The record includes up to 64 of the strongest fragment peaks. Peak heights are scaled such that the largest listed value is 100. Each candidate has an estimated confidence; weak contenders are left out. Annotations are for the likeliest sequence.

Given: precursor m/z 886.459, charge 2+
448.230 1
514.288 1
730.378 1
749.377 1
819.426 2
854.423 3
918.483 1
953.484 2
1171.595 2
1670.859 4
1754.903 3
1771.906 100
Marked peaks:
854.423: y8
953.484: y9 +V
1171.595: y11 +FA
1670.859: y15
514.288: b4
819.426: b7 +SFA
918.483: b8 +V
730.378: b6-H2O
1771.906: p
Possible peptides:
1. TPTK[hydroxyisobutyryl]SFAVYAATATEK (confidence 0.35)
2. none of these (confidence 0.65)
Observed mass: 1770.903 Da

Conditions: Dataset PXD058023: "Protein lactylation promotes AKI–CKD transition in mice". Origin (species): Mus musculus. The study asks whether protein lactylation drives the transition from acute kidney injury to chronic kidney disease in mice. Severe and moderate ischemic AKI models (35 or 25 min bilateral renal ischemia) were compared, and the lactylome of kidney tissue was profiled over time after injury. Sample details: material: kidney. Proteolytic enzyme: trypsin. The instrument used was timsTOF Pro. Where isotope peaks gave a fragment's charge, it was converted to its singly charged m/z.